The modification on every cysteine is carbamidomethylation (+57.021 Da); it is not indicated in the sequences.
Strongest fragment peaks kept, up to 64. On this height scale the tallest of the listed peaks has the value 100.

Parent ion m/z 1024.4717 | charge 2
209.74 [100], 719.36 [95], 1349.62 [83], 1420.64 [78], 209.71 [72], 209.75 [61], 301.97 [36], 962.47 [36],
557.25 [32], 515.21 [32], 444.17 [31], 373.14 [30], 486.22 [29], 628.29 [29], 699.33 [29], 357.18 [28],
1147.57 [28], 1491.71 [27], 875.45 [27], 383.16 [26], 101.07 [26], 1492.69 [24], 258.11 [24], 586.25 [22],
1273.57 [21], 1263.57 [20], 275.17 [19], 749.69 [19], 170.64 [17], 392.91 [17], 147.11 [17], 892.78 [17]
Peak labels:
  147.11 y1
  275.17 y2
  719.36 y6
  875.45 y8
  962.47 y9
  1147.57 y11
  1349.62 y13
  1420.64 y14
  1491.71 y15
  357.18 b3
  486.22 b4
  557.25 b5
  628.29 b6
  699.33 b7
  258.11 int. QE
  373.14 int. DQE
  444.17 int. DQEA
  101.07 immonium Q
ID: IDQEAAASDGQSGVSDELQK
Est. probability: 99%
Mods: none
Molecular formula: C82H134N24O37
Monoisotopic mass: 2046.9342 Da
Mass error: -2.6 ppm
Intensity explained: 58%
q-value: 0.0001

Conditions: Source organism: Arabidopsis thaliana. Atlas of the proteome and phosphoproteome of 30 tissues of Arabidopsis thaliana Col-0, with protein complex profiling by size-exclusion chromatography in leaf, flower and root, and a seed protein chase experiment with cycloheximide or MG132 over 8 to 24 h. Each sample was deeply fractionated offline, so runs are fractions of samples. Recorded for this sample: strain: Columbia-0; genotype: wild type. Proteins were digested with trypsin. These are HCD spectra acquired on Q Exactive HF.